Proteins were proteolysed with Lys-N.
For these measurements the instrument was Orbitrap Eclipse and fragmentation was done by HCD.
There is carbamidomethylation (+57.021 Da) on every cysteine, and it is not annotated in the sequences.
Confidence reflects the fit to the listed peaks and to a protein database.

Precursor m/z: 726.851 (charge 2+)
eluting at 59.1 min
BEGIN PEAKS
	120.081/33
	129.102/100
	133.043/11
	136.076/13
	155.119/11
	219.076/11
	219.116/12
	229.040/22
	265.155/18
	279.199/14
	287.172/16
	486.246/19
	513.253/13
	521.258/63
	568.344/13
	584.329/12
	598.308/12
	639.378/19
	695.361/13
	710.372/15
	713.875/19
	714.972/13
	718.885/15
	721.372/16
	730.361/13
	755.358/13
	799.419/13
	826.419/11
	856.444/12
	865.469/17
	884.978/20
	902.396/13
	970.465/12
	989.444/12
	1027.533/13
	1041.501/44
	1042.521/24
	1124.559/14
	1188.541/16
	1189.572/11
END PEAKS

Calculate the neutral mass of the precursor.
M = (m/z − 1.00728) × 2 = 1451.687 Da.

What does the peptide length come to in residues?
The peptide has 14 residues.

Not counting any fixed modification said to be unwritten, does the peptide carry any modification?
Yes, list oxidation on M12.

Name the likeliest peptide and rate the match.
1. KSAPALACGNAM(ox)VF - 0.99

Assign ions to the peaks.
120.081 -> immonium F; 133.043 -> immonium C(cam); 265.155 -> y2; 287.172 -> b3; 521.258 -> b11^2; 568.344 -> b6; 639.378 -> b7; 799.419 -> b8; 856.444 -> b9; 970.465 -> b10; 1041.501 -> b11; 1188.541 -> b12

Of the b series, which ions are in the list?
b3, b6, b7, b8, b9, b10, b11 and b12.

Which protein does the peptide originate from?
4-trimethylaminobutyraldehyde dehydrogenase (ALDH9A1, P49189), residues 166 to 179.

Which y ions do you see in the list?
y2.